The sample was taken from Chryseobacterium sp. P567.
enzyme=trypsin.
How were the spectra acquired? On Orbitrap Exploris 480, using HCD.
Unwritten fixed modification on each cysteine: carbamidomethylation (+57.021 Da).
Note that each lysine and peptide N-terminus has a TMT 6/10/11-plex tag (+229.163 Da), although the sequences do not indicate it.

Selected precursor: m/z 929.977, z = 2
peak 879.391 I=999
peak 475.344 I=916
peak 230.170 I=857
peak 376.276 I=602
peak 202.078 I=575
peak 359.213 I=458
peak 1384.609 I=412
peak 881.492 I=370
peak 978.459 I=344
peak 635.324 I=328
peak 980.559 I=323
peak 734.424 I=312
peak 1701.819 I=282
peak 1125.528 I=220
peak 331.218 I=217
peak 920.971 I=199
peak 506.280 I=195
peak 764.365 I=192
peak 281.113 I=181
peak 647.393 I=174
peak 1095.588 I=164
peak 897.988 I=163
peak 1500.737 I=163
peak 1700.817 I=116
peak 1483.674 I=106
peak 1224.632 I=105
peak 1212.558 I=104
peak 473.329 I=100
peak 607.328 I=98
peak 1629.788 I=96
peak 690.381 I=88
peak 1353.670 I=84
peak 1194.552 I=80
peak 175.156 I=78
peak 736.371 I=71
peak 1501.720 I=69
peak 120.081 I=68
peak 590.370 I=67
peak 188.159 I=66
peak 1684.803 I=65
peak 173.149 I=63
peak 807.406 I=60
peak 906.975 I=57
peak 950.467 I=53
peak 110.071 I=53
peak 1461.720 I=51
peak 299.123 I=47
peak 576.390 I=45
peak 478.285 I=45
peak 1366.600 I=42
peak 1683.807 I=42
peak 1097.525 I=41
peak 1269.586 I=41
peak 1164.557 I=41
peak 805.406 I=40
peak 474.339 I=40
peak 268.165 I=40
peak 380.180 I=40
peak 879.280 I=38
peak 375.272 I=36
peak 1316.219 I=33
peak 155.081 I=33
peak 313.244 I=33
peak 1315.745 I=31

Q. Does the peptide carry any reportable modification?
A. No, none to report.

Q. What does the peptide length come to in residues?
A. It has 12 residues.

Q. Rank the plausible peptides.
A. EFEEDVFSGDVK
Probability: 99%
Competing matches: -

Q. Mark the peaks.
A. imm(F) at 120.081, tag ion at 230.170, a1 at 331.218, b1 at 359.213, y1 at 376.276, y2 at 475.344, a2 at 478.285, b2 at 506.280, y3 at 590.370, a3 at 607.328, b3 at 635.324, y4 at 647.393, y5 at 734.424, a4 at 736.371, b4 at 764.365, b5 at 879.391, y6 at 881.492, parent-H2O++ at 920.971, a6 at 950.467, b6 at 978.459, y7 at 980.559, y8 at 1095.588, b7 at 1125.528, b8-H2O at 1194.552, b8 at 1212.558, y9 at 1224.632, b9 at 1269.586, y10 at 1353.670, b10-H2O at 1366.600, b10 at 1384.609, b11 at 1483.674, y11 at 1500.737

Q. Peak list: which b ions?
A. b1, b2, b3, b4, b5, b6, b7, b8, b9, b10 and b11.